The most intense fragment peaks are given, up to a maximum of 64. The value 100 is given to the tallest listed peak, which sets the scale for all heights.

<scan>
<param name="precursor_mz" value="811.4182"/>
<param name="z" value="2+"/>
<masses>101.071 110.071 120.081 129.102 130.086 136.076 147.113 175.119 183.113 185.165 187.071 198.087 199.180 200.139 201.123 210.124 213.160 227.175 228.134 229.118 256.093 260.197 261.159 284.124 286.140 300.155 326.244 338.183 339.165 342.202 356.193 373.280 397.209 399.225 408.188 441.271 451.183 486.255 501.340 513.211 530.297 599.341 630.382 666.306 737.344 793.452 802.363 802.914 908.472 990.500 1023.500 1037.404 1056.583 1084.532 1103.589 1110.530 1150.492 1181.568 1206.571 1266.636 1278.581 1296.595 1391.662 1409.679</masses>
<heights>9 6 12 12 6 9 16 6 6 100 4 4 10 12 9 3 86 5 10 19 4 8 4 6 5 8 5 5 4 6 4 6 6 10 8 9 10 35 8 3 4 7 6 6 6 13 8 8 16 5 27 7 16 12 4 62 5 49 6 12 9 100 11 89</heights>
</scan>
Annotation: -
Putative peptide: no reliable match
Measured neutral mass: 1620.822 Da

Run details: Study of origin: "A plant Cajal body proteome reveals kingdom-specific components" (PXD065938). The biological material was derived from Nicotiana benthamiana. The study isolates plant Cajal bodies from Nicotiana benthamiana leaves by fluorescence-activated nuclei and particle sorting of coilin-GFP-labelled particles and profiles them by label-free proteomics against nuclear input and negative-control samples. TurboID proximity labelling with Cajal body proteins as baits, against free TurboID, complements the isolated proteome. The deposited runs are search-engine peak list partitions, each pooling spectra from all samples of one experiment. Sample conditions: material: leaf nuclear fractions and isolated Cajal bodies; extract: fluorescence-activated sorted nuclei and particles, crosslink reversed; method: label-free, Orbitrap Exploris 480, top20 HCD; pooled peak list. The protease used was trypsin. Charge deconvolution was applied to those fragments whose charge was readable.